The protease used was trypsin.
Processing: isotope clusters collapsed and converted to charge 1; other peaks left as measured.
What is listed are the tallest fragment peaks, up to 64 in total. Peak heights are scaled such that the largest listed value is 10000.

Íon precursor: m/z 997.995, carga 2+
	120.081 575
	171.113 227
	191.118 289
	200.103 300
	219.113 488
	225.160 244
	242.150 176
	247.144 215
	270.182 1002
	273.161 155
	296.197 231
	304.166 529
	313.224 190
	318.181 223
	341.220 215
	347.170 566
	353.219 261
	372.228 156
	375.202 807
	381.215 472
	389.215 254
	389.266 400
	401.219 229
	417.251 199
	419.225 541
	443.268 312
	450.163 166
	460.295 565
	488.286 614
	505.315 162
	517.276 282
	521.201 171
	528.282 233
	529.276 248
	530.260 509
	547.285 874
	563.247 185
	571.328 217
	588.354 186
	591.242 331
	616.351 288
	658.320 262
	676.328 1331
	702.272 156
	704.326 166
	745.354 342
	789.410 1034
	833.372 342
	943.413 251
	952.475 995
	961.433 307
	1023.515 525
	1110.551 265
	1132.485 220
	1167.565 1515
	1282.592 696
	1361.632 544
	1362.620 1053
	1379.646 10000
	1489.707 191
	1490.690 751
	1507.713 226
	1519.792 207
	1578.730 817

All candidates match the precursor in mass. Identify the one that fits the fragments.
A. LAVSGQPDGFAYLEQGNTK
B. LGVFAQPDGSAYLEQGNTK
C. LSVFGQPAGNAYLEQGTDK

Choice B, LGVFAQPDGSAYLEQGNTK. Count the b and y ions that match: 6 for A, 17 for B and 0 for C.

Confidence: 99%
Peak labels: [(1379.646, "y13"), (1167.565, "y11"), (676.328, "y6"), (1362.620, "y13-NH3"), (789.410, "y7"), (270.182, "b3"), (952.475, "y8"), (547.285, "y5"), (1578.730, "y15"), (375.202, "int GVFA"), (1490.690, "y14-NH3"), (1282.592, "y12"), (488.286, "b5"), (120.081, "imm. F"), (347.170, "int FAQ"), (460.295, "a5"), (1361.632, "y13-H2O"), (419.225, "y4"), (304.166, "int GVF"), (1023.515, "y9"), (530.260, "y5-NH3"), (219.113, "int FA"), (745.354, "y14-H2O++"), (591.242, "int PDGSAY"), (200.103, "int AQ"), (191.118, "int FA-CO"), (616.351, "b6"), (1110.551, "y10"), (658.320, "y6-H2O"), (529.276, "y5-H2O"), (401.219, "y4-H2O"), (171.113, "b2"), (1507.713, "y14"), (318.181, "int VFA"), (247.144, "int VF"), (417.251, "b4"), (1489.707, "y14-H2O"), (588.354, "a6")]